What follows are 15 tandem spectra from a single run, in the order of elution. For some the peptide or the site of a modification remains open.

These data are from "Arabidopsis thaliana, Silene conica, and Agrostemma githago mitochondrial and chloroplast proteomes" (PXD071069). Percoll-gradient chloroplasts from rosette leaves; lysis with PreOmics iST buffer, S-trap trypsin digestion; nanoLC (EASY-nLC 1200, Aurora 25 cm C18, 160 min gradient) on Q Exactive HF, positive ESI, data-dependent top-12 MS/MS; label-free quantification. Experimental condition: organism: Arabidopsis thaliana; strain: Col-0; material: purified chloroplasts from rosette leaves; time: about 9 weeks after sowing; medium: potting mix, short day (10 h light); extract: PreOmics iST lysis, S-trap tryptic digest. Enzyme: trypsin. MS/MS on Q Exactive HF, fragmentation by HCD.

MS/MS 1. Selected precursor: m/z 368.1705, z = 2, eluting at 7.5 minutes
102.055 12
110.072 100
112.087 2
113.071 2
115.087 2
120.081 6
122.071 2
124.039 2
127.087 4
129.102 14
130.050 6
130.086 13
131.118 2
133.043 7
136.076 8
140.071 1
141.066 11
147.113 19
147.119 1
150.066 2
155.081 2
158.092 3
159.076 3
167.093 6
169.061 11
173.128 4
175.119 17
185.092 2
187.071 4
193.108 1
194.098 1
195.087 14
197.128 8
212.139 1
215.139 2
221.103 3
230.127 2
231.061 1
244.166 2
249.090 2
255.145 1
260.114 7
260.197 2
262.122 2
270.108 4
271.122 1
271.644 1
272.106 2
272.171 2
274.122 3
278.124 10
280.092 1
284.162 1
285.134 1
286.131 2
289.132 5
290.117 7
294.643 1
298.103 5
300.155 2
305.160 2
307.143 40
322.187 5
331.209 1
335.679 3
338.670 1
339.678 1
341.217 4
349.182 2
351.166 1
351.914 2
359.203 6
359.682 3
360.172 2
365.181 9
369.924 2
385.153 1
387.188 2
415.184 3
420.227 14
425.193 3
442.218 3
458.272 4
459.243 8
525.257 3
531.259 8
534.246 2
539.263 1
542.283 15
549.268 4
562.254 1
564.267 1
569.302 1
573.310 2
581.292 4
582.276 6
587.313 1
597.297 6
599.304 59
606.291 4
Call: no reliable match

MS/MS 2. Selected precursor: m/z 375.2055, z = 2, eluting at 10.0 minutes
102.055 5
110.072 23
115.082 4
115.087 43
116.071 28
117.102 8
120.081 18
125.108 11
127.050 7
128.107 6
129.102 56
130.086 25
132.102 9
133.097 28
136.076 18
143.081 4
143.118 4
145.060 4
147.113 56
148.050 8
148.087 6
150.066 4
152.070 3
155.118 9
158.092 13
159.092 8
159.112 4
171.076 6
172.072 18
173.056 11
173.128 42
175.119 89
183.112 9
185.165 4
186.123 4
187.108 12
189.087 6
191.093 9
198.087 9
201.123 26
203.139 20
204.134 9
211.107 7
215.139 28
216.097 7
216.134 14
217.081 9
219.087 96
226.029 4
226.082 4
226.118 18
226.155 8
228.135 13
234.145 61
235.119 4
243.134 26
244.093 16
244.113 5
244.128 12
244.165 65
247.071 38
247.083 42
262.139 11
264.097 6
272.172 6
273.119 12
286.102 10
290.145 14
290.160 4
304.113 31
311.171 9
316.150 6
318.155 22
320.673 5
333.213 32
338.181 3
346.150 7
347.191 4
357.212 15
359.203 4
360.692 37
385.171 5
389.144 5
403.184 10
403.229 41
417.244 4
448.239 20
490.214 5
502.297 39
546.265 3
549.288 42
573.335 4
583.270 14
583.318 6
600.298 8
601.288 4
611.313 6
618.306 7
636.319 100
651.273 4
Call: LSTDVSK
Reliability: 95%
Explained peaks: 147.113: y1 +K; 234.145: y2 +S; 333.213: y3 +V; 448.239: y4 +D; 549.288: y5 +T; 636.319: y6 +S; 201.123: b2 +LS; 129.102: y1-H2O; 130.086: y1-NH3; 216.134: y2-H2O; 618.306: y6-H2O; 183.112: b2-H2O; 173.128: a2; 286.102: STD-H2O internal; 304.113: STD internal; 316.150: TDV internal; 403.184: STDV internal

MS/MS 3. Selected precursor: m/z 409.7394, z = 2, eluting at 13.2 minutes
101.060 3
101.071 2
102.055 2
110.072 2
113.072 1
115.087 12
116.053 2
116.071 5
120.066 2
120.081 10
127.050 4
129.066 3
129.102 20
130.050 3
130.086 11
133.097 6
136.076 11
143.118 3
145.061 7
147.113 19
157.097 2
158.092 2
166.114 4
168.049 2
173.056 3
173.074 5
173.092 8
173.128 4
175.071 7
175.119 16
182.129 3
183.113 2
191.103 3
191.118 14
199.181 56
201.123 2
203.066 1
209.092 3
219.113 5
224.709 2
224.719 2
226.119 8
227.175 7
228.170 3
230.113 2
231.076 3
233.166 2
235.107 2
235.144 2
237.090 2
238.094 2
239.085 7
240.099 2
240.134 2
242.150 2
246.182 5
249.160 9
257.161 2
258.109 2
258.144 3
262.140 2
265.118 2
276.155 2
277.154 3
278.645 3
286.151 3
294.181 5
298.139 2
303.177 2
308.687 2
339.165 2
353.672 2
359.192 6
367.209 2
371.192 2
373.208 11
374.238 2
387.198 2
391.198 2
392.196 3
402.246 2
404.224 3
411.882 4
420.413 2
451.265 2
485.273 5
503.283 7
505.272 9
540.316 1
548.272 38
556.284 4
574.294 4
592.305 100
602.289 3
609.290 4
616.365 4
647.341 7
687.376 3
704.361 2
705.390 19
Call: LLSTTQR
Reliability: 98%
Explained peaks: 175.119: y1 +R; 303.177: y2 +Q; 404.224: y3 +T; 505.272: y4 +T; 592.305: y5 +S; 705.390: y6 +L; 227.175: b2 +LL; 158.092: y1-NH3; 286.151: y2-NH3; 387.198: y3-NH3; 574.294: y5-H2O; 687.376: y6-H2O; 199.181: a2; 101.071: imm Q

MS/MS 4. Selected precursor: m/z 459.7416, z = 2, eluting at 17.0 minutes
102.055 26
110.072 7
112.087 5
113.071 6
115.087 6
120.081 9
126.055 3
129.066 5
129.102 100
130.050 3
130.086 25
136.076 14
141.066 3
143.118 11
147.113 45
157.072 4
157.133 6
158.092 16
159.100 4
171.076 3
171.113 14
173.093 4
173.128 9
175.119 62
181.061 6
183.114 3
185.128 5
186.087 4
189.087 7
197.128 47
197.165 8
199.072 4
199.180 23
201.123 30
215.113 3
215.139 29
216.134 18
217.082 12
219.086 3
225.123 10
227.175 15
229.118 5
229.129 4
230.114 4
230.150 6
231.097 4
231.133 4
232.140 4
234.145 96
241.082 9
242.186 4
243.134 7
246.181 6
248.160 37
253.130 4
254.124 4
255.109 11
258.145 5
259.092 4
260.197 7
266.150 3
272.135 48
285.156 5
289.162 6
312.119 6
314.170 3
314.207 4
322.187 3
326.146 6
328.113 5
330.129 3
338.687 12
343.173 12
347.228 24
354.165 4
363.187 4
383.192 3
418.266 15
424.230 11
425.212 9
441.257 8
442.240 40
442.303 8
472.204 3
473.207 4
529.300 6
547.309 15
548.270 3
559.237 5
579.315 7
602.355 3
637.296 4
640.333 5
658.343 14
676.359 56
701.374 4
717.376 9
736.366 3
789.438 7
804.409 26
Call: ELEEAVTK
Reliability: 90%
Explained peaks: 147.113: y1 +K; 248.160: y2 +T; 347.228: y3 +V; 418.266: y4 +A; 547.309: y5 +E; 789.438: y7 +LE; 243.134: b2 +EL; 129.102: y1-H2O; 130.086: y1-NH3; 230.150: y2-H2O; 231.133: y2-NH3; 201.123: y4-NH3++; 529.300: y5-H2O; 658.343: y6-H2O; 225.123: b2-H2O; 354.165: b3-H2O; 102.055: a1; 215.139: a2; 312.119: EEA-H2O internal; 330.129: EEA internal

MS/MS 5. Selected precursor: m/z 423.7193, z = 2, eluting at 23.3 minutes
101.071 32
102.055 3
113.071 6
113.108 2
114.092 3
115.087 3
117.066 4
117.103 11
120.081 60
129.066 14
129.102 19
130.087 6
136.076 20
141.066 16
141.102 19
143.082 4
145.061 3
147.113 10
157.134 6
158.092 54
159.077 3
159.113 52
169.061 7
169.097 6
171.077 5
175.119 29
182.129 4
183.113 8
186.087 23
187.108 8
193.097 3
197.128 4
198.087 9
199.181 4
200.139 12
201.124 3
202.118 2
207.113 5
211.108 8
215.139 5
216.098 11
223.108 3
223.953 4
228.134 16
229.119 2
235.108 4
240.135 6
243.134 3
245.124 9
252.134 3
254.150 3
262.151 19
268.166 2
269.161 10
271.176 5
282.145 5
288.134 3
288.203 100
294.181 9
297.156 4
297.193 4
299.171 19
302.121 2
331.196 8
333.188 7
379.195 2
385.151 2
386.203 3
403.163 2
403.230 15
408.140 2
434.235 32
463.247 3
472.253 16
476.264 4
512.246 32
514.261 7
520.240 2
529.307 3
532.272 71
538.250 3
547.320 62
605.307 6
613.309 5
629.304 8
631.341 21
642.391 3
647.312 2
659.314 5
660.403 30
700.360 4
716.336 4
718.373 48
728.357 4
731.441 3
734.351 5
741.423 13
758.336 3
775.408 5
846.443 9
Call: GASVEDLR
Reliability: 95%
Explained peaks: 175.119: y1 +R; 288.203: y2 +L; 403.230: y3 +D; 532.272: y4 +E; 631.341: y5 +V; 718.373: y6 +S; 129.066: b2 +GA; 216.098: b3 +S; 158.092: y1-NH3; 271.176: y2-NH3; 386.203: y3-NH3; 514.261: y4-H2O; 700.360: y6-H2O; 198.087: b3-H2O; 297.156: b4-H2O; 101.071: a2; 102.055: imm E

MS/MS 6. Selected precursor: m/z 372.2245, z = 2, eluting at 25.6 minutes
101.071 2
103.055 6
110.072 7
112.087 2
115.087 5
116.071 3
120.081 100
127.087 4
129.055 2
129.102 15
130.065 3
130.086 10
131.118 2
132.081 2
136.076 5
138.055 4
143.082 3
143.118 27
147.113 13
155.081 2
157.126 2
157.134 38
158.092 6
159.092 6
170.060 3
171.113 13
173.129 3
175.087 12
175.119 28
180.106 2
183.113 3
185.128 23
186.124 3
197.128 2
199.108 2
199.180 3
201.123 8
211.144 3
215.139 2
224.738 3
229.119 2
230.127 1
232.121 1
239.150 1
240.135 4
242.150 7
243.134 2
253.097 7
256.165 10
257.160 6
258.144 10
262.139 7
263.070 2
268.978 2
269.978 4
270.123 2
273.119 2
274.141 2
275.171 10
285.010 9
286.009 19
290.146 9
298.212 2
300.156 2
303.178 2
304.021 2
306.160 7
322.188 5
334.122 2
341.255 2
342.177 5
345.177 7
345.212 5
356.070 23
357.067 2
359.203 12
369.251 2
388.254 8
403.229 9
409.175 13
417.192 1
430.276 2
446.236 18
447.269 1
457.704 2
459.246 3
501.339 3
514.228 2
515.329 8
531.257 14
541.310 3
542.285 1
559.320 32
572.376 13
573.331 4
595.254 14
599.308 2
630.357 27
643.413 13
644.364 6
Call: LALSPSR
Reliability: 65%
Other contenders: LALGNQK (confidence 5%)
The fragments do not clearly separate these candidates.
Explained peaks, taking the likeliest candidate: 175.119: y1 +R; 359.203: y3 +PS; 446.236: y4 +S; 559.320: y5 +L; 630.357: y6 +A; 185.128: b2 +LA; 298.212: b3 +L; 158.092: y1-NH3; 342.177: y3-NH3; 541.310: y5-H2O; 157.134: a2; 112.087: imm R-NH3

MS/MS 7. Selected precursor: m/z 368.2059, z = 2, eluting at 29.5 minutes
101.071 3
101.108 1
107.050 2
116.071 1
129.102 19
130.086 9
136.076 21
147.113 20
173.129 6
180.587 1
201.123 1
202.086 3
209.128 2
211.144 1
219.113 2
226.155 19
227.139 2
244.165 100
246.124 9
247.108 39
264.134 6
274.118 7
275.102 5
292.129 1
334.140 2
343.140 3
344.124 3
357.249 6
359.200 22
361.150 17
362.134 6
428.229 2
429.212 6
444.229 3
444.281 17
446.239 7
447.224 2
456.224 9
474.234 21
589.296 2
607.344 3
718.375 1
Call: M(+15.99)VSLAAK
Reliability: 50%
Explained peaks: 147.113: y1 +K; 247.108: b2 +M(+15.99)V; 334.140: b3 +S; 447.224: b4 +L; 589.296: b6 +AA; 129.102: y1-H2O; 130.086: y1-NH3; 201.123: y2-NH3; 429.212: b4-H2O; 219.113: a2; 359.200: precursor-H2O++; 101.108: imm K

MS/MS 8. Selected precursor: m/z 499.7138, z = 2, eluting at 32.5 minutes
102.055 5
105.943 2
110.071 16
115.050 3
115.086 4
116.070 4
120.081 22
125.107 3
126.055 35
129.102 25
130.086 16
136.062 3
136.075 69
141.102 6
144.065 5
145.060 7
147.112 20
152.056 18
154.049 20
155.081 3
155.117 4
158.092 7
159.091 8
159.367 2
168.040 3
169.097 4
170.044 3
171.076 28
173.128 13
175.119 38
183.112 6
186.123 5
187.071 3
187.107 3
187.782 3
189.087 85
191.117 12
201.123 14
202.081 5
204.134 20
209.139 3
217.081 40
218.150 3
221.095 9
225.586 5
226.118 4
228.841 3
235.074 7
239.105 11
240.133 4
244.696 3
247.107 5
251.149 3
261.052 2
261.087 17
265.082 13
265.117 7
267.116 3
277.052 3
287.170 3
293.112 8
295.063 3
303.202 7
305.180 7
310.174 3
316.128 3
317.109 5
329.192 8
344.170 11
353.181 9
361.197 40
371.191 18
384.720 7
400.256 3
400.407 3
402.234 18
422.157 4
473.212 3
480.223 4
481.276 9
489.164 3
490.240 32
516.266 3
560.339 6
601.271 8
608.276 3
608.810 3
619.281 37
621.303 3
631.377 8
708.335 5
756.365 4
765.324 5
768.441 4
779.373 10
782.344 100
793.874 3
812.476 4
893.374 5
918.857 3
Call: SEYEEWR
Reliability: 95%
Explained peaks: 175.119: y1 +R; 361.197: y2 +W; 490.240: y3 +E; 619.281: y4 +E; 782.344: y5 +Y; 217.081: b2 +SE; 158.092: y1-NH3; 344.170: y2-NH3; 473.212: y3-NH3; 601.271: y4-H2O; 765.324: y5-NH3; 893.374: y6-H2O; 189.087: a2; 265.117: EY-CO internal; 293.112: EY internal; 316.128: EW internal; 422.157: EYE internal; 102.055: imm E; 136.075: imm Y; 159.091: imm W

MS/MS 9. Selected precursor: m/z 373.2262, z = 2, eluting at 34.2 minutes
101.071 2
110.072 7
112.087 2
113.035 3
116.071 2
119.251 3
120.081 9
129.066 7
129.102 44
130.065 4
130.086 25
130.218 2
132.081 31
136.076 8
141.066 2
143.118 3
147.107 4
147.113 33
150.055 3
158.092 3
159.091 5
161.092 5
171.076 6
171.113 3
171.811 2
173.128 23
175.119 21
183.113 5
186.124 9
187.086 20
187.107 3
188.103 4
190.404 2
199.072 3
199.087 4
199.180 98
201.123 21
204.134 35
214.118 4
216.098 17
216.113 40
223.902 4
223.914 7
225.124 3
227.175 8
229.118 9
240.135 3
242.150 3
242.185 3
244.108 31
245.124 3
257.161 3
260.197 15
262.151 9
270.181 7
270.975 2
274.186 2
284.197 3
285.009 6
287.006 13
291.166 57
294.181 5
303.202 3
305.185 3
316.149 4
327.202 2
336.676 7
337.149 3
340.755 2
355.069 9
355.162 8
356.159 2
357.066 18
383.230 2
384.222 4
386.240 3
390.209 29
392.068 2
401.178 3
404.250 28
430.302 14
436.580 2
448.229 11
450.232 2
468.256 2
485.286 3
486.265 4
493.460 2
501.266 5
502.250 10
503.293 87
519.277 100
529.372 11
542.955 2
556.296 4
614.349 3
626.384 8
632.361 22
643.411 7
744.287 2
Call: LLDLSGK
Reliability: 95%
Explained peaks: 147.113: y1 +K; 204.134: y2 +G; 291.166: y3 +S; 404.250: y4 +L; 519.277: y5 +D; 632.361: y6 +L; 227.175: b2 +LL; 129.102: y1-H2O; 130.086: y1-NH3; 186.124: y2-H2O; 187.107: y2-NH3; 386.240: y4-H2O; 501.266: y5-H2O; 502.250: y5-NH3; 614.349: y6-H2O; 199.180: a2; 316.149: DLS internal

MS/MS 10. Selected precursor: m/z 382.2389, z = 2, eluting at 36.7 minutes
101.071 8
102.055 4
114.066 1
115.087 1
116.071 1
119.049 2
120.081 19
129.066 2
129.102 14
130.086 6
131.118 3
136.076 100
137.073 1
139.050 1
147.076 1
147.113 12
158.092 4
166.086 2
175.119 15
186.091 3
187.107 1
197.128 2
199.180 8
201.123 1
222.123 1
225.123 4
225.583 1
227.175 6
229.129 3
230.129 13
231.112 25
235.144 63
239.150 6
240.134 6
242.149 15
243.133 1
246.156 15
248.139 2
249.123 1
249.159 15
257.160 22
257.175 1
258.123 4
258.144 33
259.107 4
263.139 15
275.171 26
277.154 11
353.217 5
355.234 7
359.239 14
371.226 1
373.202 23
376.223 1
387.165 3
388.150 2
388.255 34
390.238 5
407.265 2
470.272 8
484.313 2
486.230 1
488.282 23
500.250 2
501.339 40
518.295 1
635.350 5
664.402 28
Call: VYLGALK
Reliability: 50%
Explained peaks: 147.113: y1 +K; 388.255: y4 +GAL; 501.339: y5 +L; 664.402: y6 +Y; 263.139: b2 +VY; 376.223: b3 +L; 129.102: y1-H2O; 130.086: y1-NH3; 371.226: y4-NH3; 484.313: y5-NH3; 235.144: a2; 101.071: GA-CO internal; 129.066: GA internal; 242.149: LGA internal; 249.159: YL-CO internal; 277.154: YL internal; 355.234: LGAL internal; 136.076: imm Y

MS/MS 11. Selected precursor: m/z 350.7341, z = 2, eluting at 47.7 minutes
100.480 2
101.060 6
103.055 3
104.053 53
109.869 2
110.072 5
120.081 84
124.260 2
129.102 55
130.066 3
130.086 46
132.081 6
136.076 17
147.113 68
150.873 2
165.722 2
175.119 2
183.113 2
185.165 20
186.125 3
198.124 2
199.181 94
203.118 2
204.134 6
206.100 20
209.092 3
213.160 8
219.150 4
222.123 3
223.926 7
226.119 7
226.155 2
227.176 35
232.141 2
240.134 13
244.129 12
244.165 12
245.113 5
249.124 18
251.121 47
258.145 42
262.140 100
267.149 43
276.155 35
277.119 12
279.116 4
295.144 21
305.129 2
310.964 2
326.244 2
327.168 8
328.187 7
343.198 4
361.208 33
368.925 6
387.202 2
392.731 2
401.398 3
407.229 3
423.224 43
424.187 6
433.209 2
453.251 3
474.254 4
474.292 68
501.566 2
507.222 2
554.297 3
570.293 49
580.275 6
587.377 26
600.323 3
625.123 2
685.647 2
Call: no confident match

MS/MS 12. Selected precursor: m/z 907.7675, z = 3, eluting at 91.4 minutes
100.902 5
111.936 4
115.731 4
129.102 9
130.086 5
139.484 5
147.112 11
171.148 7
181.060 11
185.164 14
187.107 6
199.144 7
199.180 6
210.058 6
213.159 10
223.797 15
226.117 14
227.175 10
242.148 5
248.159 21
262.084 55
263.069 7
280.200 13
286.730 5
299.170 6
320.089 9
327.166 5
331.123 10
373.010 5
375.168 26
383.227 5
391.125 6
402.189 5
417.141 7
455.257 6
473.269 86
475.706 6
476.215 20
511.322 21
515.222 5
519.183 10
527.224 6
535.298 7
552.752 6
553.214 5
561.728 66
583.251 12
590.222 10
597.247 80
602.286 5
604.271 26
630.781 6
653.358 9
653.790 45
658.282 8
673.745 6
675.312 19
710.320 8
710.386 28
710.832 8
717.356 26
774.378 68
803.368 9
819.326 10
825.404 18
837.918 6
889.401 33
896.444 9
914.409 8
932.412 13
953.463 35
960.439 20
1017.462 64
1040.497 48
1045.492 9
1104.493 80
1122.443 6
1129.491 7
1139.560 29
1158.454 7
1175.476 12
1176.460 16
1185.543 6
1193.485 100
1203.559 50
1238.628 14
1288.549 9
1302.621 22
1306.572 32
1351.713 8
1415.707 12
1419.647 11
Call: none found

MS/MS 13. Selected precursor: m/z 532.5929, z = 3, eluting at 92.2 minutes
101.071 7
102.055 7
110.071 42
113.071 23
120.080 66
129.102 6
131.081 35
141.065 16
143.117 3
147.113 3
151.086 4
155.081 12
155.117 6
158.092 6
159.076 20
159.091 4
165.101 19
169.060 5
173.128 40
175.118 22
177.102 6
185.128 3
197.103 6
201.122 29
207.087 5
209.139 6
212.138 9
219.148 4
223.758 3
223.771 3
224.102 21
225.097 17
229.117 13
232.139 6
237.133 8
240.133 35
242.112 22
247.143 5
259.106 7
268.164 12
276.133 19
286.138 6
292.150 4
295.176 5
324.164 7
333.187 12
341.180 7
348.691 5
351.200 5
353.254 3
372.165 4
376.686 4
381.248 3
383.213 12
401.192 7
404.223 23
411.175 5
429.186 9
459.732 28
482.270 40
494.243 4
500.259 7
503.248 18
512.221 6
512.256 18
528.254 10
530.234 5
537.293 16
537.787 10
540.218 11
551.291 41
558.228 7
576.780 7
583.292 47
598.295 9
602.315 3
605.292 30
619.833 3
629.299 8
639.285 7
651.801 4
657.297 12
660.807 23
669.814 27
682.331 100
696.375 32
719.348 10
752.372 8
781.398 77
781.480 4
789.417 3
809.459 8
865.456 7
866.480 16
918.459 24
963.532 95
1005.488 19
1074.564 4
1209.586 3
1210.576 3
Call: GTVEGFSHVMFATGR
Reliability: 99%
Explained peaks: 175.118: y1 +R; 232.139: y2 +G; 333.187: y3 +T; 404.223: y4 +A; 551.291: y5 +F; 682.331: y6 +M; 781.398: y7 +V; 918.459: y8 +H; 459.732: y8++; 1005.488: y9 +S; 503.248: y9++; 576.780: y10++ +F; 1209.586: y11 +G; 605.292: y11++; 669.814: y12++ +E; 719.348: y13++ +V; 159.076: b2 +GT; 158.092: y1-NH3; 494.243: y9-H2O++; 660.807: y12-H2O++; 141.065: b2-H2O; 240.133: b3-H2O; 131.081: a2; 173.128: TV-CO internal; 197.103: SH-CO internal; 201.122: TV internal; 207.087: SH-H2O internal; 209.139: HV-CO internal; 225.097: SH internal; 229.117: VE internal; 237.133: HV internal; 286.138: VEG internal; 324.164: SHV internal; 372.165: FSH internal; 429.186: GFSH internal; 102.055: imm E; 110.071: imm H; 120.080: imm F
Probable second peptide in the scan: GTTVFQPGLLAEAHR [z=3] - 383.213: y3; 512.256: y4; 583.292: y5; 696.375: y6; 809.459: y7; 866.480: y8; 963.532: y9

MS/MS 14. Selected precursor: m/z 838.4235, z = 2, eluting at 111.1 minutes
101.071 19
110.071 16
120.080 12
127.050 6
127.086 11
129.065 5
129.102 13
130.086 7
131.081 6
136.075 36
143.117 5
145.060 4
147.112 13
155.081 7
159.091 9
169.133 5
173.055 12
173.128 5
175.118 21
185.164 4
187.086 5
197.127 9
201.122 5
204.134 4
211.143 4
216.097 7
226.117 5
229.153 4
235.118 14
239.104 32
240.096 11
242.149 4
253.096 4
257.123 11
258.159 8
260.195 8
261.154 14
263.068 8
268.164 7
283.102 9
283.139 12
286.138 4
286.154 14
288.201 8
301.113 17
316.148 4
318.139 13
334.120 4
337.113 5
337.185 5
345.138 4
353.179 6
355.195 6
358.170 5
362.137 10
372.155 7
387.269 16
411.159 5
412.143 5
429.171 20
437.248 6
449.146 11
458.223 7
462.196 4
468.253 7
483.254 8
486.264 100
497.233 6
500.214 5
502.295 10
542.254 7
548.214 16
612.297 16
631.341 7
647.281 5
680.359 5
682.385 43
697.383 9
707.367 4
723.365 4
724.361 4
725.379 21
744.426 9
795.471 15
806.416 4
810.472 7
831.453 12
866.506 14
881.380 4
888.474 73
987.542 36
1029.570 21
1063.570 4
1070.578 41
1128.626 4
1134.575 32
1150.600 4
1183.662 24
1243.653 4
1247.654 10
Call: GDQQIM(+15.99)VGSLEDVLR
Reliability: 99%
Explained peaks: 175.118: y1 +R; 288.201: y2 +L; 387.269: y3 +V; 502.295: y4 +D; 631.341: y5 +E; 744.426: y6 +L; 831.453: y7 +S; 888.474: y8 +G; 987.542: y9 +V; 1134.575: y10 +M(+15.99); 1247.654: y11 +I; 173.055: b2 +GD; 301.113: b3 +Q; 429.171: b4 +Q; 542.254: b5 +I; 1070.578: y10-CH4SO; 1183.662: y11-CH4SO; 283.102: b3-H2O; 411.159: b4-H2O; 412.143: b4-NH3; 724.361: b7-CH4SO; 145.060: a2; 806.416: precursor-CH4SO++; 101.071: imm Q

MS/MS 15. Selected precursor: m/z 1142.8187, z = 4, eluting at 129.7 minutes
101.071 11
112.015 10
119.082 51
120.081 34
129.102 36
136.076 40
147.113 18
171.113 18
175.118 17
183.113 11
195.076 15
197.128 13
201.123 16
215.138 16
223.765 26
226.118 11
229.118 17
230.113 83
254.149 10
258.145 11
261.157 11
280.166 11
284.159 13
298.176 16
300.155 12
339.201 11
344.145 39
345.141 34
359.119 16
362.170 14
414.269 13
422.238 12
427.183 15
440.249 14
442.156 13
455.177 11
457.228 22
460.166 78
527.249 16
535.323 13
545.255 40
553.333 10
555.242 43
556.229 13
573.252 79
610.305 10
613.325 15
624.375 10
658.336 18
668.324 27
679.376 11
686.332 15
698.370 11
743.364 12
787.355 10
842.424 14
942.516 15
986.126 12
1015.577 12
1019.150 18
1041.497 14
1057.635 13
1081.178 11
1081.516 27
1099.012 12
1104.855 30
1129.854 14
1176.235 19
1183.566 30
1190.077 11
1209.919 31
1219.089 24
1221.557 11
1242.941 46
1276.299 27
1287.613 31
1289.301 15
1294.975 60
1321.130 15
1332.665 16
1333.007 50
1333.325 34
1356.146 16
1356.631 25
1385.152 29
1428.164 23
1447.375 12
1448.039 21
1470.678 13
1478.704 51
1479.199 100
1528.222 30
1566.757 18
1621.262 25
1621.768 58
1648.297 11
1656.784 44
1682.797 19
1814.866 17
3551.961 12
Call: TQDDLIGVVTTIAWVTSGHHAAVNFGQYGYGGYFPNRPTTTR
Reliability: 90%
Explained peaks: 175.118: y1 +R; 942.516: y8; 1041.497: y18++; 1183.566: y21++ +AVN; 1219.089: y22++ +A; 1287.613: y23++ +H; 1356.146: y24++ +H; 1428.164: y26++ +SG; 1478.704: y27++ +T; 986.126: y27+++; 1528.222: y28++ +V; 1019.150: y28+++; 1621.262: y29++ +W; 1081.178: y29+++; 1656.784: y30++ +A; 1104.855: y30+++; 1176.235: y32+++ +TI; 1209.919: y33+++ +T; 1242.941: y34+++ +V; 1294.975: y36+++ +GV; 1332.665: y37+++ +I; 230.113: b2 +TQ; 345.141: b3 +D; 460.166: b4 +D; 573.252: b5 +L; 686.332: b6 +I; 743.364: b7 +G; 842.424: b8 +V; 1648.297: y30-NH3++; 442.156: b4-H2O; 555.242: b5-H2O; 556.229: b5-NH3; 668.324: b6-H2O; 1621.768: b31-NH3++; 545.255: a5; 658.336: a6; 171.113: IG internal; 183.113: VT-H2O internal; 197.128: TI-H2O internal; 201.123: VT internal; 215.138: TI internal; 229.118: DL internal; 300.155: PTT internal; 344.145: DDL internal; 359.119: QDD internal; 457.228: DDLI internal; 101.071: imm Q; 120.081: imm F; 136.076: imm Y; 1081.516: y29+++ isotope; 1333.007: y37+++ isotope; 1479.199: y27++ isotope